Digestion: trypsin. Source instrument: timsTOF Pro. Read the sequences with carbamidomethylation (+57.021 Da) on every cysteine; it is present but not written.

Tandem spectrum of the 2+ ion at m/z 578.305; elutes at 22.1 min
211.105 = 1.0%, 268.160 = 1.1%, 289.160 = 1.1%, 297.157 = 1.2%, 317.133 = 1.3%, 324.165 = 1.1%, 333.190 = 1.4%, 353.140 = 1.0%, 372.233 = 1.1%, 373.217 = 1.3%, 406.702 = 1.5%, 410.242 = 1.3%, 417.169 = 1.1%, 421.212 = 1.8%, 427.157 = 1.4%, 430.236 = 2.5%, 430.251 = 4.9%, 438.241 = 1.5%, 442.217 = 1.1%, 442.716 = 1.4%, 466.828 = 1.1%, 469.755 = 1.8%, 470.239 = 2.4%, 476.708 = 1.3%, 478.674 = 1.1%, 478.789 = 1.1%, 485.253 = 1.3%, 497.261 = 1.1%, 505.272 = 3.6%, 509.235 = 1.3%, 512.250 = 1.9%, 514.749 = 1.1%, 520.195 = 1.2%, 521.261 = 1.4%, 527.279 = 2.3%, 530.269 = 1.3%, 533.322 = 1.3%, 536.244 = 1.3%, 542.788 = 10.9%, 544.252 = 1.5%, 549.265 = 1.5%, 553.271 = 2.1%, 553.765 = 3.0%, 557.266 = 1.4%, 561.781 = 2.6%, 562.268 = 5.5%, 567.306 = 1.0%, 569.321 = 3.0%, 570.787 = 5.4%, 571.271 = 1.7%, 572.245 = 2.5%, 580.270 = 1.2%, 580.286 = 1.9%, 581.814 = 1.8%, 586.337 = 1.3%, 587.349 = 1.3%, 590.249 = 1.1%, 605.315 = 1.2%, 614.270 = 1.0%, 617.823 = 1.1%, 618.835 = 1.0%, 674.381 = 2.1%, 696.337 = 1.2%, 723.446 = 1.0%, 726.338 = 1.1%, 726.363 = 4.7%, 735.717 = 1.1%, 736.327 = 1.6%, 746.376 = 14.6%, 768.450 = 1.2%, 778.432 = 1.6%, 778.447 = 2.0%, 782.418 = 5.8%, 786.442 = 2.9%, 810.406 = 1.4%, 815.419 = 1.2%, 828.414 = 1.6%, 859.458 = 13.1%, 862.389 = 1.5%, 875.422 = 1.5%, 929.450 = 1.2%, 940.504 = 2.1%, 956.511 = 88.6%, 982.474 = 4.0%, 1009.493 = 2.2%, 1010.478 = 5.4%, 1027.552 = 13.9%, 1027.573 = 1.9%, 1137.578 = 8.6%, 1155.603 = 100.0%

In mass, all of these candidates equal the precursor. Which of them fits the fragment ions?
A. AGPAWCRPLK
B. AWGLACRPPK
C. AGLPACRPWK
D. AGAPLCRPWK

AGAPLCRPWK, candidate D.

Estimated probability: 99%
Assignments: 333.190 y2, 430.251 y3, 586.337 y4, 746.376 y5, 859.458 y6, 430.236 y6²⁺, 956.511 y7, 1027.552 y8, 542.788 y9²⁺, 297.157 b4, 410.242 b5, 726.363 b7, 1009.493 b9, 569.321 y4-NH3, 470.239 y7-NH3²⁺, 1155.603 precursor, 527.279 int(PLCR), 810.406 int(PLCRPW)